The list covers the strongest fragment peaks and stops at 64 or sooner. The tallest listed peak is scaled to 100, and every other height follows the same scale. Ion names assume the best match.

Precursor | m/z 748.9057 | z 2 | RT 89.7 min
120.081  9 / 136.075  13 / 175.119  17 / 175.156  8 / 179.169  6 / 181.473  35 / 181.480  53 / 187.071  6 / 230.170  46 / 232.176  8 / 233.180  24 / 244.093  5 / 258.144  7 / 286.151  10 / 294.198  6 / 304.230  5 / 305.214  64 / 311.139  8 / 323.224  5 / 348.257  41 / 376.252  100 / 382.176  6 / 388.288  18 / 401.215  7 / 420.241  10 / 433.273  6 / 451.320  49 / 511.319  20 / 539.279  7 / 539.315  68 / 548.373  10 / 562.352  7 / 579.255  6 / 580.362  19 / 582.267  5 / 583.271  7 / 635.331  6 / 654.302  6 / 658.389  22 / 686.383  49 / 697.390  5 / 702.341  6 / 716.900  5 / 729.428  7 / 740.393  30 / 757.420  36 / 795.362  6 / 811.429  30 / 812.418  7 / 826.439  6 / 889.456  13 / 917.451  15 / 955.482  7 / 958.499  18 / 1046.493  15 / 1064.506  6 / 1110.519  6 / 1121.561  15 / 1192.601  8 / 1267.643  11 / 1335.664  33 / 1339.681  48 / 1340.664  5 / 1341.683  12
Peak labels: 451.320 (y1), 580.362 (y2), 740.393 (y3), 811.429 (y4), 958.499 (y5), 1121.561 (y6), 376.252 (b1), 539.315 (b2), 686.383 (b3), 757.420 (b4), 917.451 (b5), 1046.493 (b6), 562.352 (y2-H2O), 348.257 (a1), 511.319 (a2), 658.389 (a3), 729.428 (a4), 889.456 (a5), 311.139 (internal YF), 382.176 (internal YFA), 120.081 (imm F), 136.075 (imm Y), 305.214 (tag ion)
Proposed sequence: (tmtpro)-AYFAC(cam)EK(tmtpro)
Reliability: almost certain, 99%
Precursor error: -1.5 ppm
Bonds covered: 6 of 6
Precursor neutral mass: 1495.797 Da
Termini: one end was not made by the enzyme
Residues whose order the peaks leave open: none

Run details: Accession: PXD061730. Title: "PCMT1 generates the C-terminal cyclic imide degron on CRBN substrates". The study covers Homo sapiens and Mus musculus. Sample details: run type: fraction series; material: hippocampus; tmt channels: wild type and Crbn knockout mice (4 each); fraction: 14. Digested with trypsin. Instrument and fragmentation method: Orbitrap Eclipse, HCD.